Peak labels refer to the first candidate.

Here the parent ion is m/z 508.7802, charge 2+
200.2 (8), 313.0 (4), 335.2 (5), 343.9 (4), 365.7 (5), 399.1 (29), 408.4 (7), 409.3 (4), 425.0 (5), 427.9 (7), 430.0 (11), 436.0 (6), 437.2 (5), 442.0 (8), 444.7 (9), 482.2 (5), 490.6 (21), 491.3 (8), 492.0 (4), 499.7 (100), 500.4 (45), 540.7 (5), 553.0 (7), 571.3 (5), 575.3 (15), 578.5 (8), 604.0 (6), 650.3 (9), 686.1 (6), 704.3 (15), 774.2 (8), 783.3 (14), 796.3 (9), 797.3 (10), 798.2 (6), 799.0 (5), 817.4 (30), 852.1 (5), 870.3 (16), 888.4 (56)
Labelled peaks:
ion	m/z
precursor-H2O^2	499.7
y8	888.4
y7	817.4
b8	870.3
y5	575.3
y6	704.3
b7	783.3
y8^2	444.7
b4	442.0
b4-NH3	425.0
b5-H2O	571.3
b3	313.0
Ranked matches: {"KAIEFGHSK": "99%"}
Intensity explained: 52% | Bond coverage: 6 of 8 | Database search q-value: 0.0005 | Species: Trichococcus patagoniensis | Order not fixed by the main ion series: F5-H7

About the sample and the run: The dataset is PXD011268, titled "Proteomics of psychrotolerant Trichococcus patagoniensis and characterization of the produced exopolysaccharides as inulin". The sample was sourced from Trichococcus patagoniensis. Conditions of this sample: strain: DSM 18806T; material: cells; treatment: growth at 30 °C; extract: French press lysate, in-gel tryptic digest; fraction: gel slice c. The enzyme used for digestion was trypsin. Spectra from LTQ Orbitrap, fragmentation method CID. Fragments were measured at unit resolution, so match them within 0.5 m/z.